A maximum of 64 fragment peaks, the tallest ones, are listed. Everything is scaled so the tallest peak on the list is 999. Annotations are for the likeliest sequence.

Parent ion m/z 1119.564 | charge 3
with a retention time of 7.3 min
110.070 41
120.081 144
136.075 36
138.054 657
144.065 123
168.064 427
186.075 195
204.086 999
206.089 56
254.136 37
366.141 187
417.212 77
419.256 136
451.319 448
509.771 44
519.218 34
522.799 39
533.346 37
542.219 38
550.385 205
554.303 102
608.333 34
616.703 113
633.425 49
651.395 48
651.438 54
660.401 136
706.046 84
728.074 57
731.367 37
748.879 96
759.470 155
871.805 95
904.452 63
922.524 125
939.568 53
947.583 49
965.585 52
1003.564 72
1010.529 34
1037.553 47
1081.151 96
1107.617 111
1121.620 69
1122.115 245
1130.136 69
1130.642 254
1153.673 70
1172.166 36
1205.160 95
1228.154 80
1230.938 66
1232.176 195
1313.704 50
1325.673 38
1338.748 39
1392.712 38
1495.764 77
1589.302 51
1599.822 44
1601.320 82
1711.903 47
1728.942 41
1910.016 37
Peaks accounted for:
204.086  ox HexNAc
138.054  ox HexNAc fragment
451.319  y1
168.064  ox HexNAc-2H2O
1130.642  Y0^2
550.385  y2
1232.176  Y1^2
186.075  ox HexNAc-H2O
366.141  ox HexHexNAc
759.470  b4
419.256  b1
660.401  b3
922.524  b5
144.065  ox HexNAc fragment
1107.617  b7
1495.764  Y4^2
1153.673  y8
651.438  y3
965.585  y6
633.425  y3-18
947.583  y6-18
1711.903  y13-17
1728.942  y13
1338.748  y10
1392.712  b10-17
136.075  imm Y
Call: (+304.21)-NLQVYN(+1095.40)ATSNSLTVK(+304.21) as its M+1 isotope
Probability: 90%
PTMs: a TMTpro tag on the N-terminus, an N-glycan of composition HexNAc3Hex3 on N6 and a TMTpro tag on K15
Formula: C129[13C]14H237N25[15N]4O61
Calculated mass: 3354.6686 Da
Matched intensity: 66%
Bond coverage: 10 of 14
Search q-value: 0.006
Protein match: Collagen alpha-1(XII) chain (COL12A1, Q99715)
Position in protein: 1758-1772
Organism: Homo sapiens
Measured neutral mass: 3355.670 Da (M+1 peak)
Stretches of unproven order: N6-A7, T8-S9, N10-L12

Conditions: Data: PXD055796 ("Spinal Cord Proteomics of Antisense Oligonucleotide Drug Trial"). Taxon: Homo sapiens. Recorded for this sample: run type: fraction series; material: spinal cord tissue; extract: high-pH reversed-phase peptide fraction; fraction: 05. Digest: trypsin. Peptides were fragmented with HCD and the spectra were recorded on Orbitrap Astral.